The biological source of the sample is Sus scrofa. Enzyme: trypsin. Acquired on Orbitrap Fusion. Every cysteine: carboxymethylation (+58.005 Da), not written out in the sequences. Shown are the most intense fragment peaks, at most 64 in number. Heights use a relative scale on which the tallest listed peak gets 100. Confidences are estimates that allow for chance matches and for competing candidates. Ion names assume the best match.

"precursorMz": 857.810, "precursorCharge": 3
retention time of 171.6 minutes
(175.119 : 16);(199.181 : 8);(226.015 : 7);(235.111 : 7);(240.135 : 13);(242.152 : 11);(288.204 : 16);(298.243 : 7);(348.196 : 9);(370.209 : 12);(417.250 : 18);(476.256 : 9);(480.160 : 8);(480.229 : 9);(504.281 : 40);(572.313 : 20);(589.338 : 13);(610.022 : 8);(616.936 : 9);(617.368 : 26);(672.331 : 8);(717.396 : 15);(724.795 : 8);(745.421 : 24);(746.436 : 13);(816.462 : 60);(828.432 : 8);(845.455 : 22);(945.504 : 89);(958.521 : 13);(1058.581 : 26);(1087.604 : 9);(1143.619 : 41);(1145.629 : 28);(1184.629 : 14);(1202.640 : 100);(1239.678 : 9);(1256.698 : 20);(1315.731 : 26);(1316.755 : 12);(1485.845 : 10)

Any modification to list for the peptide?
No, none to report.

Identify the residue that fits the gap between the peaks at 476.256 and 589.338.
Gap: 113.082 | Match: leucine or isoleucine (L/I) | Residue mass: 113.084

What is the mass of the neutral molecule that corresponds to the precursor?
Applying (m/z − 1.00728) × 3 yields 2570.408 Da.

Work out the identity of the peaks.
175.119 -> y1, 288.204 -> y2, 417.250 -> y3, 504.281 -> y4, 617.368 -> y5, 745.421 -> y6, 816.462 -> y7, 945.504 -> y8, 1058.581 -> y9, 1145.629 -> y10, 1202.640 -> y11, 1315.731 -> y12, 1485.845 -> y14, 235.111 -> b2, 348.196 -> b3, 476.256 -> b4, 589.338 -> b5, 717.396 -> b6, 845.455 -> b7, 958.521 -> b8, 1143.619 -> b10, 1256.698 -> b11, 1184.629 -> y11-H2O, 572.313 -> b5-NH3, 828.432 -> b7-NH3, 1239.678 -> b11-NH3, 242.152 -> int LQ, 370.209 -> int QLQ

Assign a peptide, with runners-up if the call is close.
YALQLQQIQGLIGSIEAQLSELR
Estimated confidence: 99%
Could also be: none

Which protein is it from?
Keratin 15 (KRT15, A0A8D1U7B0), residues 461 to 483; it is shared, with other genes numbering 4.

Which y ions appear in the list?
y1, y2, y3, y4, y5, y6, y7, y8, y9, y10, y11, y12 and y14.

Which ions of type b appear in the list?
b2, b3, b4, b5, b6, b7, b8, b10 and b11.